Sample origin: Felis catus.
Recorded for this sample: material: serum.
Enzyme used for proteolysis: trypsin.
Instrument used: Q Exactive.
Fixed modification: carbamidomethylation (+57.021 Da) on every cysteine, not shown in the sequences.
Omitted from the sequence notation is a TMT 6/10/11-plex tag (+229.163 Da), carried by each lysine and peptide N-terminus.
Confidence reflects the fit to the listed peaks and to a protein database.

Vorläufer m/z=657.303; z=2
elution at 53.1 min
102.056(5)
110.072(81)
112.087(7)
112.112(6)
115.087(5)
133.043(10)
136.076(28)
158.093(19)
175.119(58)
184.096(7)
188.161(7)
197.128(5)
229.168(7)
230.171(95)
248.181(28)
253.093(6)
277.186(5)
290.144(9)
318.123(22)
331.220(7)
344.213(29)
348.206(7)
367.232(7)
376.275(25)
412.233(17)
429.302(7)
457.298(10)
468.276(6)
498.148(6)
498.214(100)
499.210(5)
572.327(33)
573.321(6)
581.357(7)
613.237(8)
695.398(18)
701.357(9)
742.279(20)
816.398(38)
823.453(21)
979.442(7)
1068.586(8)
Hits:
1. NLDEN(deam)YCR, 99%
PTMs: deamidation on N5
Elemental formula: C51[13C]4H85N14[15N]O20S
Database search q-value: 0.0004
From protein: Plasminogen (PLG, A0ABI7ZLQ3)
Position in protein: 318-325
Protein's organism: Felis catus
Neutral mass: 1312.591 Da
Order not fixed by the main ion series: none
Fragment annotation:
102.056(5) <imm(E)>
110.072(81) <none>
112.087(7) <imm(R-NH3)>
112.112(6) <none>
115.087(5) <none>
133.043(10) <imm(C(cam))>
136.076(28) <imm(Y)>
158.093(19) <y1-NH3>
175.119(58) <y1>
184.096(7) <none>
188.161(7) <none>
197.128(5) <none>
229.168(7) <none>
230.171(95) <tag ion>
248.181(28) <none>
253.093(6) <none>
277.186(5) <none>
290.144(9) <none>
318.123(22) <y2-NH3>
331.220(7) <none>
344.213(29) <b1>
348.206(7) <none>
367.232(7) <none>
376.275(25) <none>
412.233(17) <none>
429.302(7) <a2>
457.298(10) <b2>
468.276(6) <none>
498.148(6) <none>
498.214(100) <y3>
499.210(5) <none>
572.327(33) <b3>
573.321(6) <none>
581.357(7) <none>
613.237(8) <y4>
695.398(18) <none>
701.357(9) <b4>
742.279(20) <y5>
816.398(38) <b5>
823.453(21) <none>
979.442(7) <b6>
1068.586(8) <none>